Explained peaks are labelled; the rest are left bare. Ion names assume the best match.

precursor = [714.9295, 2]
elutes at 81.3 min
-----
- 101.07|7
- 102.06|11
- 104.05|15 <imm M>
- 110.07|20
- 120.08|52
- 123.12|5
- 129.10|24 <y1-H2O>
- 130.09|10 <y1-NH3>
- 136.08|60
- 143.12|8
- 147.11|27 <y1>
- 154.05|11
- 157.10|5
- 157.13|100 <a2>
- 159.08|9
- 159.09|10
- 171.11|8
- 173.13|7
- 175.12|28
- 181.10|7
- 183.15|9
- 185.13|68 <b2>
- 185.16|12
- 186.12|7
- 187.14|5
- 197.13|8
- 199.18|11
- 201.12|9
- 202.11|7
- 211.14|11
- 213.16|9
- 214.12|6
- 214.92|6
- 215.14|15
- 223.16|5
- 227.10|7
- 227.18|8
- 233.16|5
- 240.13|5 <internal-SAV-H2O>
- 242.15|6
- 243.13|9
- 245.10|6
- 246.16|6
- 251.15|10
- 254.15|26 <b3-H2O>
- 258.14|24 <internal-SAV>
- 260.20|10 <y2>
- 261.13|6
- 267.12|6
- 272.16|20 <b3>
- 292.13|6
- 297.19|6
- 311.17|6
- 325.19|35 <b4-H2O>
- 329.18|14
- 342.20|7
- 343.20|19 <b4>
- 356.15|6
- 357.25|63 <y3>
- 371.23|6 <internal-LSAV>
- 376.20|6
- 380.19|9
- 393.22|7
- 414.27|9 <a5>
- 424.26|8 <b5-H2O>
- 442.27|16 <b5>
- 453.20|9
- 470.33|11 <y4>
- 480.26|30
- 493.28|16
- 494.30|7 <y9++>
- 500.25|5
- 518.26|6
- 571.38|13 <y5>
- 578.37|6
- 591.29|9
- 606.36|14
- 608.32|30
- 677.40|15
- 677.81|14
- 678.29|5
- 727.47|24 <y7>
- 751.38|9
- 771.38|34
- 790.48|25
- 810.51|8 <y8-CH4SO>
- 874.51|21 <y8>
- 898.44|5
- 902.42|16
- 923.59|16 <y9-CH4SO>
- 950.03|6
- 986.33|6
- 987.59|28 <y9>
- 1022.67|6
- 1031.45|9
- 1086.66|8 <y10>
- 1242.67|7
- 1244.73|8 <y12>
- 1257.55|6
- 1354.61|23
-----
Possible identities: {"ALSAVLM(+15.99)GVTLPLK": "secure, 99%"}
Molecular formula: C65H117N15O18S | Calculated monoisotopic mass: 1427.8422 Da | Precursor error: +1.6 ppm | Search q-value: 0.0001 | From protein: Long chain acyl-CoA synthetase (LACS, D7FZ64) | Location: 401-414 | Species: Ectocarpus siliculosus | Residues the ladder does not order: A1-L2, G8-V9
Apparently also in the isolation window: ALLELHLPPEEMYQSFAR (3+, m/z 715.37): 175.12: y1; 246.16: y2; 393.22: y3; 480.26: y4; 608.32: y5; 677.40: b6; 771.38: y6; 790.48: b7; 902.42: y7; 1242.67: b11; 1257.55: y10; 1354.61: y11

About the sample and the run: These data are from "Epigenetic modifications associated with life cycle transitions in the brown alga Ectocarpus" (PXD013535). Sample origin: Ectocarpus siliculosus. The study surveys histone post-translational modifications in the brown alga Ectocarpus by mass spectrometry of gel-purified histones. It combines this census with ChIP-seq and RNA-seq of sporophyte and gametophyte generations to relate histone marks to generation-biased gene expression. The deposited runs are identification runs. The sample: strain: Ec32; material: histones from isolated nuclei; extract: acid-extracted histones, SDS-PAGE gel band, protease digest. Digestion was done with trypsin. For these measurements the instrument was Q Exactive HF-X and fragmentation was done by HCD.